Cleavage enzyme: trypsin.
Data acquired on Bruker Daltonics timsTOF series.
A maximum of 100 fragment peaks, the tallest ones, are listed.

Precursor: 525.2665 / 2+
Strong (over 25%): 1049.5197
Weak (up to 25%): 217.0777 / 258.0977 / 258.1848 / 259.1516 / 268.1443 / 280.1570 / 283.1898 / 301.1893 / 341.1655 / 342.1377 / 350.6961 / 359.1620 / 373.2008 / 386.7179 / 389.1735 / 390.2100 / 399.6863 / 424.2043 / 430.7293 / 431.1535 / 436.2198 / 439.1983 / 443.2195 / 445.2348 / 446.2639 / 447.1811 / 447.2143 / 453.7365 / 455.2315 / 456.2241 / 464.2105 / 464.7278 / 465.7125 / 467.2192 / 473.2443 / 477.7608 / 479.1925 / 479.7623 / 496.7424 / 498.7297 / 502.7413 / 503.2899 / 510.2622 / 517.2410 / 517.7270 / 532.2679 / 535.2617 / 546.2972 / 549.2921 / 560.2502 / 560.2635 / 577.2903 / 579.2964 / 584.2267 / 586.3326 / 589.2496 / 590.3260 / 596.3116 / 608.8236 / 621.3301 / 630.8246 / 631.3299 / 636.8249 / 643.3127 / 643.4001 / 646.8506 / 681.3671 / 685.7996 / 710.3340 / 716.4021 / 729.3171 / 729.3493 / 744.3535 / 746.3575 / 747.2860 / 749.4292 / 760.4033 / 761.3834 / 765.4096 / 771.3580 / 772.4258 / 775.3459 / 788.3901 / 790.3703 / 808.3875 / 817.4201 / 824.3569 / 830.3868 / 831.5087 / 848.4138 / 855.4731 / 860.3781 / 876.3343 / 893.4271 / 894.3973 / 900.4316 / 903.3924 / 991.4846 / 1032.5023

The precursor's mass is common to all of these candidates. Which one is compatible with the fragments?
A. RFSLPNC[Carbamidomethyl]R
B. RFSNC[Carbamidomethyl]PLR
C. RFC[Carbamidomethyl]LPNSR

Choose C, RFC[Carbamidomethyl]LPNSR. For the b and y ions, the match counts are 3 for A, 3 for B and 8 for C.

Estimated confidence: firm, 99%
Fragment assignments: 893.4271 -> y7+, 560.2635 -> b4-NH3+, 549.2921 -> a4+, 586.3326 -> y5+, 746.3575 -> y6+, 456.2241 -> y4-NH3+, 464.2105 -> b3+, 577.2903 -> b4+, 788.3901 -> b6+, 455.2315 -> y4-H2O+, 771.3580 -> b6-NH3+, 447.1811 -> b3-NH3+, 473.2443 -> y4+, 447.2143 -> y7++, 436.2198 -> a3+, 729.3493 -> y6-NH3+, 359.1620 -> y3-NH3+